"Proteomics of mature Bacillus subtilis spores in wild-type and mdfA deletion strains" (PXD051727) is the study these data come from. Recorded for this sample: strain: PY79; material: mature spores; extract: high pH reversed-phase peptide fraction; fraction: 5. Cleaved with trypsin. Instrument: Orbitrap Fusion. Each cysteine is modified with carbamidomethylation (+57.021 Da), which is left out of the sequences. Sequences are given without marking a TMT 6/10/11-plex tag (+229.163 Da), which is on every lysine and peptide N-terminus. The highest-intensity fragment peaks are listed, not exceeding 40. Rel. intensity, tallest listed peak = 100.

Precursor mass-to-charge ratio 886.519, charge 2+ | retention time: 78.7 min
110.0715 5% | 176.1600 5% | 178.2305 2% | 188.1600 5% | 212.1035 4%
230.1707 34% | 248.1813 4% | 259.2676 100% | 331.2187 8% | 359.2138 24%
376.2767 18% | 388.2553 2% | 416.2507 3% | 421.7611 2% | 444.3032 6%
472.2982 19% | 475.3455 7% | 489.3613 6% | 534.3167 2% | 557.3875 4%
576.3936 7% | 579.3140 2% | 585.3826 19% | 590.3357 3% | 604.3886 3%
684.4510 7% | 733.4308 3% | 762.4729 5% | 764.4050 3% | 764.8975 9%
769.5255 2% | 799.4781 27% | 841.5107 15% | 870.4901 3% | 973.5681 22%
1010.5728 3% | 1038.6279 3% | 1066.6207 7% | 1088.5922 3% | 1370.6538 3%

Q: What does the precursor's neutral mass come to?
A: Computed: 1771.023 Da. Method: (m/z − 1.00728) × 2.

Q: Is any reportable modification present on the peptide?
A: None to report.

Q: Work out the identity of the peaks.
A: 376.28 y1 +K | 475.35 y2 +V | 576.39 y3 +T | 762.47 y4 +W | 973.57 y6 +PN | 1088.59 y7 +D | 359.21 b1 +E | 472.30 b2 +I | 585.38 b3 +L | 684.45 b4 +V | 799.48 b5 +D | 1010.57 b7 +PN | 331.22 a1 | 444.30 a2 | 557.39 a3 | 212.10 PN internal | 230.17 intact tag

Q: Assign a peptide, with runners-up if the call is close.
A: EILVDPNWTVK, 0.99

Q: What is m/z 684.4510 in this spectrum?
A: Assignment for m/z 684.4510: b4, i.e. the first 4 residues (EILV), charge 1+.

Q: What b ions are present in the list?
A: b1, b2, b3, b4, b5 and b7.

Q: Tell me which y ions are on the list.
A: y1, y2, y3, y4, y6 and y7.